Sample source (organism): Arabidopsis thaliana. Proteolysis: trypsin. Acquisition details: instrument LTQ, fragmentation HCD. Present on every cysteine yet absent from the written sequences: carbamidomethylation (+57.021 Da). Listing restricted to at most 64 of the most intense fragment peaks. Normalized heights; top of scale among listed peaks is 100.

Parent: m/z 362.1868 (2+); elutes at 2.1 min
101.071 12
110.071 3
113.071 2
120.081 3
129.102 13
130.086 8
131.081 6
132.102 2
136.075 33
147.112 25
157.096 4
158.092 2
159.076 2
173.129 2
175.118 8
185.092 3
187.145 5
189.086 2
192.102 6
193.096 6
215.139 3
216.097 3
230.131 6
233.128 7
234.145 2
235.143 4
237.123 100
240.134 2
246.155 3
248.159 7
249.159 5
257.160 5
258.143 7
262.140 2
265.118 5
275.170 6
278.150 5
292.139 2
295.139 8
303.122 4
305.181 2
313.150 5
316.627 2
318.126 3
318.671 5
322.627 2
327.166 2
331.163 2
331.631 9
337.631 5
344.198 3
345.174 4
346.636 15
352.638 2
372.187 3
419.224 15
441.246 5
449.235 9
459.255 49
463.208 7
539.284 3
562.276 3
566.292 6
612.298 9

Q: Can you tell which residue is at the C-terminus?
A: It is lysine (K).

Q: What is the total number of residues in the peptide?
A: 7 residues long.

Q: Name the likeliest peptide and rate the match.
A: SPYAASK
Assignment confidence: probable

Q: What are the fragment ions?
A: 129.102 -> y1-H2O+ | 130.086 -> y1-NH3+ | 136.075 -> imm(Y) | 147.112 -> y1+ | 157.096 -> a2+ | 185.092 -> b2+ | 234.145 -> y2+ | 305.181 -> y3+ | 318.671 -> y6++ | 539.284 -> y5+

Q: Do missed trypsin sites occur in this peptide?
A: No.